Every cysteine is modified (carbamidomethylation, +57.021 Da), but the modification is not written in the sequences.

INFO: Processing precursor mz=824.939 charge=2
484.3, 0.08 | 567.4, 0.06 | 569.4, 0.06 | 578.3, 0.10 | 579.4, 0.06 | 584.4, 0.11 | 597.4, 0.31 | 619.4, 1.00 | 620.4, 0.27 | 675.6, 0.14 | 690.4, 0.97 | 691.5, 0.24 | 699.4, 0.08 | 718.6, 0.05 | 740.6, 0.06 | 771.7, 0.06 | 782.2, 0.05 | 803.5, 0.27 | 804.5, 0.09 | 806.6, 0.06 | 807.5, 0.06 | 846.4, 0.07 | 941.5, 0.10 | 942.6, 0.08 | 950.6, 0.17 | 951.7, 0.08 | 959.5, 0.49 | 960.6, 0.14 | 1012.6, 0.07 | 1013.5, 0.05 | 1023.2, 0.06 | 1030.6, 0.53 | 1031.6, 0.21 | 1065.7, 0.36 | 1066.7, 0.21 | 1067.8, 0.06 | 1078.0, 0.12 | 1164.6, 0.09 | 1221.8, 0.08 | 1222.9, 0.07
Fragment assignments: 619.4: y5+, 690.4: y6+, 803.5: y7+, 950.6: y8+, 1065.7: y9+, 1164.6: y10+, 1221.8: y11+, 675.6: y12++, 584.4: b6+, 699.4: b7+, 846.4: b8+, 959.5: b9+, 1030.6: b10+, 567.4: b6-NH3+, 941.5: b9-H2O+, 1012.6: b10-H2O+, 620.4: y5+ M+1, 691.5: y6+ M+1, 804.5: y7+ M+1, 951.7: y8+ M+1, 960.6: b9+ M+1, 1031.6: b10+ M+1, 1066.7: y9+ M+1, 1222.9: y11+ M+1
First choice: GIEQGVDFIAPSFIR
Assignment confidence: 99%
Monoisotopic mass: 1647.8621 Da
Explained intensity: 82%
From protein: Pyruvate kinase (pyk, P80885)
Organism: Bacillus subtilis
Observed mass: 1647.863 Da
Cleavage: one end was not made by the enzyme
Order taken from the database: G1-E3, P11-R15

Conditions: The sample was taken from Bacillus subtilis subsp. subtilis str. 168. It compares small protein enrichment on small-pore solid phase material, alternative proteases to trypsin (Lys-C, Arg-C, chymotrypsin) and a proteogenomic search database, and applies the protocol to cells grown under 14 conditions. Recorded for this sample: strain: 168 trp+; material: cells (intracellular proteins); extract: Arg-C digest; method: LTQ Orbitrap Elite, CID. Proteins were subjected to digestion with trypsin. Dissociation method: CID. Fragment masses are of low resolution, good to about 0.5 m/z.